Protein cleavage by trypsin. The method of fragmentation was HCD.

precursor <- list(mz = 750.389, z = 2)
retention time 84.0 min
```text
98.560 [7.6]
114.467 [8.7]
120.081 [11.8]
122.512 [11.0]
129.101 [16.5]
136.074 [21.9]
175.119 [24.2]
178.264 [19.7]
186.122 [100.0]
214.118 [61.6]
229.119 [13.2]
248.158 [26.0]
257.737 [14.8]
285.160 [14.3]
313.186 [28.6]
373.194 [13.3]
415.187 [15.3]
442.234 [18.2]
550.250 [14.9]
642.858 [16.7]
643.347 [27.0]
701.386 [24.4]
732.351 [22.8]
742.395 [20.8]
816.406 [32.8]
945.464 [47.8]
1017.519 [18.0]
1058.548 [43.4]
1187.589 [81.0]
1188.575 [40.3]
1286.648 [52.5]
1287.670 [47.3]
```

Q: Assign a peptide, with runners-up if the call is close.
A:
1) NVVELEDVQEAVR | 0.99

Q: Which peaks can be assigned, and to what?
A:
ion	m/z
y1	175.12
y6	701.39
y8	945.46
y9	1058.55
y10	1187.59
y11	1286.65
b2	214.12
b3	313.19
b4	442.23
a2	186.12
int VE	229.12

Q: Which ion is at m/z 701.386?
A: Ion y6 is the peak at m/z 701.386: the last 6 residues (VQEAVR), charge 1+.

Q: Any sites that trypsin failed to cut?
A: Missed cleavages: none.